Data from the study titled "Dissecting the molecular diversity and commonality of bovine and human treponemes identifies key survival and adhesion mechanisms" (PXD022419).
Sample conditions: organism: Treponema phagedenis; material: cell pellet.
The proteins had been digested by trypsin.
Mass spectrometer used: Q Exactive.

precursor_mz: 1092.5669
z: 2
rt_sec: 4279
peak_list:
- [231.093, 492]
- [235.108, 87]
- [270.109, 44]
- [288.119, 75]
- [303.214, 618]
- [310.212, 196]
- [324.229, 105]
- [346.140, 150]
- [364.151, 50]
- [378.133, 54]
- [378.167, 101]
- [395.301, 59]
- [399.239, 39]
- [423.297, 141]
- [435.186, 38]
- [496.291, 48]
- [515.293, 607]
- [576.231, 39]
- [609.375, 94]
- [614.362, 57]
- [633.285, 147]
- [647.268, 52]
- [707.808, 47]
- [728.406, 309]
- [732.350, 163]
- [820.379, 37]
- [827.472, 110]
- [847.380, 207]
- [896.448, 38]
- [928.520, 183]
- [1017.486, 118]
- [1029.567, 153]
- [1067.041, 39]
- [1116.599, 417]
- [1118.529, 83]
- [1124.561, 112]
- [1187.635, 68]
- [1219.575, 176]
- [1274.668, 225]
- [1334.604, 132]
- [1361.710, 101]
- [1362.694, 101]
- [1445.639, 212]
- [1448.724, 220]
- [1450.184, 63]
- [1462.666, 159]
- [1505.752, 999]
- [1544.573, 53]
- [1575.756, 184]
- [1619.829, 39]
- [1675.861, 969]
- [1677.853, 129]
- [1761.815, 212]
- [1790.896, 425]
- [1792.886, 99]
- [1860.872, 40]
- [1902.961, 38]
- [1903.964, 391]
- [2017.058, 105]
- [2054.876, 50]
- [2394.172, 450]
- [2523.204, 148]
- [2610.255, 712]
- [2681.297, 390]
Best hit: IPIVWLQDTTGIDVGNDAEK, probability 0.99
Modified residues: none; Elemental formula: C97H154N24O33; Mass error: +3.8 ppm; Matched intensity: 18%; Measured neutral mass: 2183.119 Da; Residues the ladder does not order: I1-I3, G11-I12, G15-K20
Peak labels: b3 = 324.229 | a4 = 395.301 | b4 = 423.297 | b5 = 609.375 | y6 = 633.285 | y7 = 732.350 | y8 = 847.380 | y10 = 1017.486 | y11 = 1118.529 | y12 = 1219.575 | y13 = 1334.604 | y14-NH3 = 1445.639 | y14 = 1462.666 | y15 = 1575.756 | y16 = 1761.815
Probable co-eluting peptide: TEFSEASEFDDLLDGLGSSSASTTVNVPDKR (3+, m/z 1092.18): y2 = 303.214 | b3 = 378.167 | y4 = 515.293 | y5 = 614.362 | y6 = 728.406 | y7 = 827.472 | y8 = 928.520 | y9 = 1029.567 | y10 = 1116.599 | y11 = 1187.635 | y12 = 1274.668 | y13 = 1361.710 | y14 = 1448.724 | y15 = 1505.752 | y17 = 1675.861 | y18 = 1790.896 | y19 = 1903.964 | y20 = 2017.058 | y23 = 2394.172 | y24 = 2523.204 | y25 = 2610.255 | y26 = 2681.297